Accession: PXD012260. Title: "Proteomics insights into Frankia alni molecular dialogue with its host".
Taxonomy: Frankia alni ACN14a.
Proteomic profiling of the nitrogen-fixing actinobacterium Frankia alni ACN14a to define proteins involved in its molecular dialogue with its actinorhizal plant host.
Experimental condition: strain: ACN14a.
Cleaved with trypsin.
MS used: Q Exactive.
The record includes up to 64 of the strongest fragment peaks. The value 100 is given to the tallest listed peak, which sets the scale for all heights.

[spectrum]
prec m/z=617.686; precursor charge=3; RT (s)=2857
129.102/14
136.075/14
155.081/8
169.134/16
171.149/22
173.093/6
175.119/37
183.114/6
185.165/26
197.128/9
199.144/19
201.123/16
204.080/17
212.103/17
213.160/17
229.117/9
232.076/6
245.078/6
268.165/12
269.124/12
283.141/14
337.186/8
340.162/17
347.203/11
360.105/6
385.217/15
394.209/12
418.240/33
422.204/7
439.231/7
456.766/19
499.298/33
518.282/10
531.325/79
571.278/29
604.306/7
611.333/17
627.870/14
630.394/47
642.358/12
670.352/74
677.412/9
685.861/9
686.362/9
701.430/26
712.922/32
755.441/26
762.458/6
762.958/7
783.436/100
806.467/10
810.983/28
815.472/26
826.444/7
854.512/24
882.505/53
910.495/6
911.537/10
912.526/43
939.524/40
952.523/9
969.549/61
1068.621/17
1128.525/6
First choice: RIDGEVLVGPNAVLATAR, probability 0.99
PTMs: none | Chemical formula: C80H139N25O25 | Matched intensity: 72% | Cleavages seen: 13 of 17 | Protein match: Enzyme putative FAD/NAD(P)-binding domain (FRAAL4528, Q0RH63) | Order taken from the database: R1-D3, G4-E5, T16-A17
Fragment ions:
* 155.081 = GP internal
* 173.093 = AT internal
* 175.119 = y1
* 185.165 = VL-28 internal
* 201.123 = ID-28 internal
* 212.103 = PN internal
* 213.160 = VL internal
* 229.117 = ID internal
* 269.124 = GPN internal
* 283.141 = PNA internal
* 340.162 = GPNA internal
* 347.203 = y3
* 385.217 = b3
* 418.240 = y4
* 456.766 = y9(2+)
* 531.325 = y5
* 571.278 = b5
* 611.333 = b12(2+)
* 630.394 = y6
* 642.358 = a6
* 670.352 = b6
* 701.430 = y7
* 755.441 = a7
* 783.436 = b7
* 815.472 = y8
* 854.512 = a8
* 882.505 = b8
* 911.537 = a9
* 912.526 = y9
* 939.524 = b9
* 952.523 = y10-17
* 969.549 = y10
* 1068.621 = y11